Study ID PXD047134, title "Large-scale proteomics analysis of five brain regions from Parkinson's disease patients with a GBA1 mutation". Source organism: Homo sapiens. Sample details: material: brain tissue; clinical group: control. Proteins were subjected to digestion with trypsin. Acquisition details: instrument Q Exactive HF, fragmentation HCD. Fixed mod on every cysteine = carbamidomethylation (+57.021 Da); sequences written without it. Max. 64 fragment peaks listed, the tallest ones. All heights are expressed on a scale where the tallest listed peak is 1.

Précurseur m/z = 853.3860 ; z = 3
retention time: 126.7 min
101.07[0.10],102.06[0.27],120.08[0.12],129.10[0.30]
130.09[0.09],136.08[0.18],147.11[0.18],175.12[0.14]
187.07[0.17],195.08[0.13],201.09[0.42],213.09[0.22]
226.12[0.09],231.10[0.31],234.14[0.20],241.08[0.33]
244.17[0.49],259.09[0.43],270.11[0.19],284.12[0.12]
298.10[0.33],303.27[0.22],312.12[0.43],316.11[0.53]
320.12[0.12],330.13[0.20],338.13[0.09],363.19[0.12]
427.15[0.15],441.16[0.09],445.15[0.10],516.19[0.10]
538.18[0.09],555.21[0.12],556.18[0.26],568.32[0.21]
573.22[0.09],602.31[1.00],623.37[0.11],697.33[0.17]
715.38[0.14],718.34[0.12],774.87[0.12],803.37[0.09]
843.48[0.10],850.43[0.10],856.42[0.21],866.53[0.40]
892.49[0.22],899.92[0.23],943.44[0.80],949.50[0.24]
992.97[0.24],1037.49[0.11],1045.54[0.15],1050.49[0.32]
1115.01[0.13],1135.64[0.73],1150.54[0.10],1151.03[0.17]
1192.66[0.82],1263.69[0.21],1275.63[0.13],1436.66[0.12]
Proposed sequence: EEAEDVSSYLCTESDKIPMAQR
Estimated probability: 99%
PTMs: only the fixed ones
Theoretical neutral mass: 2557.1312 Da
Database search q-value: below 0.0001
Protein: C-Jun-amino-terminal kinase-interacting protein 3 (MAPK8IP3, Q9UPT6)
Position in protein: 499-520
Organism: Homo sapiens
Order not shown by the fragments: T12-E13, S14-D15, P18-Q21
Fragment annotation:
101.07[0.10] "Imm-Q",102.06[0.27] "a1",120.08[0.12] "?",129.10[0.30] "?"
130.09[0.09] "?",136.08[0.18] "Imm-Y",147.11[0.18] "?",175.12[0.14] "y1"
187.07[0.17] "?",195.08[0.13] "?",201.09[0.42] "int EA",213.09[0.22] "?"
226.12[0.09] "?",231.10[0.31] "a2",234.14[0.20] "?",241.08[0.33] "b2-H2O"
244.17[0.49] "?",259.09[0.43] "b2",270.11[0.19] "?",284.12[0.12] "?"
298.10[0.33] "int AED-H2O",303.27[0.22] "?",312.12[0.43] "b3-H2O",316.11[0.53] "int AED"
320.12[0.12] "int SSY-H2O",330.13[0.20] "b3",338.13[0.09] "int SSY",363.19[0.12] "?"
427.15[0.15] "?",441.16[0.09] "b4-H2O",445.15[0.10] "int EAED",516.19[0.10] "?"
538.18[0.09] "?",555.21[0.12] "?",556.18[0.26] "b5-H2O",568.32[0.21] "?"
573.22[0.09] "?",602.31[1.00] "y5",623.37[0.11] "?",697.33[0.17] "?"
715.38[0.14] "y6",718.34[0.12] "y12(2+)",774.87[0.12] "y13(2+)",803.37[0.09] "?"
843.48[0.10] "y7",850.43[0.10] "?",856.42[0.21] "y14(2+)",866.53[0.40] "?"
892.49[0.22] "?",899.92[0.23] "y15(2+)",943.44[0.80] "y16(2+)",949.50[0.24] "?"
992.97[0.24] "y17(2+)",1037.49[0.11] "?",1045.54[0.15] "y9",1050.49[0.32] "y18(2+)"
1115.01[0.13] "y19(2+)",1135.64[0.73] "?",1150.54[0.10] "y20(2+)",1151.03[0.17] "y20(2+) 13C"
1192.66[0.82] "?",1263.69[0.21] "?",1275.63[0.13] "y11",1436.66[0.12] "?"